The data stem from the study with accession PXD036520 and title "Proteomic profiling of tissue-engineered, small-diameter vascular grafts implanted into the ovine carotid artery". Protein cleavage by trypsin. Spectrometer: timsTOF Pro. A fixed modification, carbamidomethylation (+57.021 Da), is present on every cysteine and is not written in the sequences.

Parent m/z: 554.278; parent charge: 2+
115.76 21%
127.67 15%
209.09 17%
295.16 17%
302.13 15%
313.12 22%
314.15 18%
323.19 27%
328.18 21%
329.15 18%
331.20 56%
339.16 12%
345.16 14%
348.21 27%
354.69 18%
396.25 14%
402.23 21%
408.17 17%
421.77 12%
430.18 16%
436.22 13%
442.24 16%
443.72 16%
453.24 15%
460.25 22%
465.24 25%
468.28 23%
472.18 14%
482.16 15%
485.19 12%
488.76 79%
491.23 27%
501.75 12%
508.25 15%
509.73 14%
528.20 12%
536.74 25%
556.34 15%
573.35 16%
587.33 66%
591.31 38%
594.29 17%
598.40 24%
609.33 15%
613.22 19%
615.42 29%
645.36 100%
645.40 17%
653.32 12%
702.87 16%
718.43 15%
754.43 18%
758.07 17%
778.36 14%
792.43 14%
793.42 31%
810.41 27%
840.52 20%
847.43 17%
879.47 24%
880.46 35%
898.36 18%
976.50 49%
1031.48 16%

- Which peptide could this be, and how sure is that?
  MPSFGVSAPSK (confidence 0.99)

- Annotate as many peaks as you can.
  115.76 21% unassigned
127.67 15% unassigned
209.09 17% unassigned
295.16 17% unassigned
302.13 15% unassigned
313.12 22% unassigned
314.15 18% unassigned
323.19 27% y7++
328.18 21% unassigned
329.15 18% unassigned
331.20 56% y3
339.16 12% unassigned
345.16 14% unassigned
348.21 27% unassigned
354.69 18% unassigned
396.25 14% unassigned
402.23 21% y4
408.17 17% unassigned
421.77 12% unassigned
430.18 16% unassigned
436.22 13% unassigned
442.24 16% unassigned
443.72 16% unassigned
453.24 15% unassigned
460.25 22% unassigned
465.24 25% unassigned
468.28 23% unassigned
472.18 14% unassigned
482.16 15% unassigned
485.19 12% unassigned
488.76 79% y10++
491.23 27% unassigned
501.75 12% unassigned
508.25 15% unassigned
509.73 14% unassigned
528.20 12% unassigned
536.74 25% unassigned
556.34 15% unassigned
573.35 16% unassigned
587.33 66% unassigned
591.31 38% unassigned
594.29 17% unassigned
598.40 24% unassigned
609.33 15% unassigned
613.22 19% unassigned
615.42 29% unassigned
645.36 100% y7
645.40 17% unassigned
653.32 12% unassigned
702.87 16% unassigned
718.43 15% unassigned
754.43 18% unassigned
758.07 17% unassigned
778.36 14% unassigned
792.43 14% y8
793.42 31% unassigned
810.41 27% unassigned
840.52 20% unassigned
847.43 17% unassigned
879.47 24% y9
880.46 35% unassigned
898.36 18% unassigned
976.50 49% y10
1031.48 16% unassigned

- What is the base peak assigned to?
  The signal at m/z 645.36 is annotated y7: the last 7 residues (GVSAPSK), charge 1+.

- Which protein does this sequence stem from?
  PDZ domain-containing protein (JEQ12_008109, A0A835ZS56), residues 762 to 772.

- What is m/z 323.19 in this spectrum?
  The peak at m/z 323.19 belongs to y7++, i.e. the last 7 residues (GVSAPSK), charge 2+.

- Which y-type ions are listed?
  y3, y4, y7, y8, y9 and y10.